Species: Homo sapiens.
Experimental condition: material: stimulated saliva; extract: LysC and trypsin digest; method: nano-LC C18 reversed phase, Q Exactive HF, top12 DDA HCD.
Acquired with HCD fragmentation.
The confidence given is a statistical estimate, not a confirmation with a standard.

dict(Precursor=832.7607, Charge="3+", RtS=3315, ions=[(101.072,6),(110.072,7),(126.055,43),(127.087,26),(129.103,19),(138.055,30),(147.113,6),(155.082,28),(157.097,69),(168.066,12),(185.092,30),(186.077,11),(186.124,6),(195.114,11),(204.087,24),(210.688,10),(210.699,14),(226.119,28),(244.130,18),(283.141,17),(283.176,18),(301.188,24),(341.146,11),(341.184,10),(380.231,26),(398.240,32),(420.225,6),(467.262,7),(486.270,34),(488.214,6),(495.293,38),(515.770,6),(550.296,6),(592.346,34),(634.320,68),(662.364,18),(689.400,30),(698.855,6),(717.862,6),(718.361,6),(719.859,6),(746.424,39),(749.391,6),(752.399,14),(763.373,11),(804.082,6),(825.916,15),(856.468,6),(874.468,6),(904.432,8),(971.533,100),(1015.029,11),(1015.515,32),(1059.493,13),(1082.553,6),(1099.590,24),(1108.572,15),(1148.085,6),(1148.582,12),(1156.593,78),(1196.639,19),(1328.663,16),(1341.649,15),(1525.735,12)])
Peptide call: SPPGKPQGPPPQGGN[+0.9840]QPQGPPPPPGK (prob. 75%); or SPPGKPQGPPPQGGNQ[+0.9840]PQGPPPPPGK (prob. 20%)
These differ only in where the modification sits.
Precursor neutral mass: 2495.260 Da
Peak assignments, assuming the first: 101.072 imm. Q, 127.087 internal PG-CO, 129.103 y1-H2O, 147.113 y1, 155.082 internal PG, 157.097 a2, 185.092 b2, 186.124 y2-H2O, 195.114 internal PP, 226.119 internal PQ, 283.141 internal PQG, 283.176 y3-H2O, 301.188 y3, 341.146 internal N[+0.9840]QP, 380.231 y4-H2O, 398.240 y4, 420.225 internal PPPQ, 467.262 b5, 486.270 y10++, 495.293 y5, 550.296 y11++, 592.346 y6, 689.400 y7, 746.424 y8, 749.391 b8, 763.373 b16++, 825.916 y17++, 971.533 y10, 1015.515 y21++, 1099.590 y11, 1148.085 y24-NH3++, 1148.582 y24-NH3++ isotope, 1156.593 y24++, 1328.663 y14, 1525.735 b16